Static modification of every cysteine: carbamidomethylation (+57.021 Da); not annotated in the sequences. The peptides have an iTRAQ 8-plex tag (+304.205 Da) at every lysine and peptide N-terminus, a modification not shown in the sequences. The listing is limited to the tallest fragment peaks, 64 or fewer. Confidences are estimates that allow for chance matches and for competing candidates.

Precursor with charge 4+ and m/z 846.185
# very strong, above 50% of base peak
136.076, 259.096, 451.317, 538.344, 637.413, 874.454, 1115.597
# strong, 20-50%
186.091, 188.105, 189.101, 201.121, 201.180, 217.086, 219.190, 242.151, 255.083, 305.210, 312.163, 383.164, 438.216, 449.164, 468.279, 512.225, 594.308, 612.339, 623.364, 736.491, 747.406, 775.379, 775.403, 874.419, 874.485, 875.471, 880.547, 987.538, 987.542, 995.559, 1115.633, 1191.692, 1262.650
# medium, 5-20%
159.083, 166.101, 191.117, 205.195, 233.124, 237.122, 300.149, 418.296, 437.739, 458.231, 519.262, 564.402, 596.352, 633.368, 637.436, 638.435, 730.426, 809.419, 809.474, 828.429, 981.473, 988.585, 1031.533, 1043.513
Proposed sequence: YGSYVLQFADDFTYTDPVDGSVVSK
Reliability: near certain, 99%
Elemental formula: C141[13C]14H229N33[15N]2O49
Monoisotopic mass: 3380.6914 Da
Matched intensity: 44%
Cleavages seen: 14 of 24
Observed mass: 3380.711 Da
Order taken from the database: G2-S3, A9-D16, P17-V18, G20-S21
Annotation: y1 (451.317), y2 (538.344), y3 (637.413), y4 (736.491), y6 (880.547), y7 (995.559), y9 (1191.692), y9++ (596.352), b1 (468.279), b3 (612.339), b4 (775.403), b5 (874.454), b6 (987.542), b7 (1115.597), b8 (1262.650), b3-H2O (594.308), int. LQ (242.151), int. FADD (449.164), immonium Y (136.076), tag ion (305.210)

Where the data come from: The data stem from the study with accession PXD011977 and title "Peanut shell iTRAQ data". Sample from Arachis hypogaea. iTRAQ-labelled peptides pooled, fractionated by high-pH (pH 9.8) reversed-phase HPLC on a Prominence system, fractions analysed on a TripleTOF 5600. Conditions of this sample: run type: fraction series; material: shell; extract: high-pH reversed-phase peptide fraction; itraq channels: mixed treatment conditions. The peptides result from digestion with trypsin. Data were collected on TripleTOF 5600.